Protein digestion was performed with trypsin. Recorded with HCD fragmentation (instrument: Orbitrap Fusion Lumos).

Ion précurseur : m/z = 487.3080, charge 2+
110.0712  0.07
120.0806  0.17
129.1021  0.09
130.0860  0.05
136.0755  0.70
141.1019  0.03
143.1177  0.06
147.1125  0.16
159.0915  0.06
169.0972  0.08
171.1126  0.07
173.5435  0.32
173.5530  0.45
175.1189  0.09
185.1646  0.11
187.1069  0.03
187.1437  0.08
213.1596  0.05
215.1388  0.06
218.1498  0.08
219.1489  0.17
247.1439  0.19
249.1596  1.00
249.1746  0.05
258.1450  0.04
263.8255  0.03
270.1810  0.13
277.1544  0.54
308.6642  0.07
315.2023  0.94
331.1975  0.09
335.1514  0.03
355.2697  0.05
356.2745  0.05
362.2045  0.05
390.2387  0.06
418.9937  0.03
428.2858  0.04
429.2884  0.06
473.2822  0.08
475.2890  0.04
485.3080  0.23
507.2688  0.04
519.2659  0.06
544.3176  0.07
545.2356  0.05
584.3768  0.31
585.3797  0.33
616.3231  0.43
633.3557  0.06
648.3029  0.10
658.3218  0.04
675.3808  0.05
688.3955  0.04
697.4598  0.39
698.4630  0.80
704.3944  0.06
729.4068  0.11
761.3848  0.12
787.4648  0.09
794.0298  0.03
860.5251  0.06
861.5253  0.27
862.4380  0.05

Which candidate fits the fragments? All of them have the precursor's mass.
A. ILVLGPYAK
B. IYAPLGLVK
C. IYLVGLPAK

Option C, IYLVGLPAK.

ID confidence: 99%
Annotated peaks: 147.1125 (y1) | 218.1498 (y2) | 315.2023 (y3) | 428.2858 (y4) | 485.3080 (y5) | 584.3768 (y6) | 697.4598 (y7) | 860.5251 (y8) | 277.1544 (b2) | 390.2387 (b3) | 129.1021 (y1-H2O) | 130.0860 (y1-NH3) | 249.1596 (a2) | 141.1019 (int. PA-CO) | 143.1177 (int. GL-CO) | 169.0972 (int. PA) | 171.1126 (int. GL) | 185.1646 (int. LV-CO) | 213.1596 (int. LV) | 270.1810 (int. LVG) | 136.0755 (imm Y)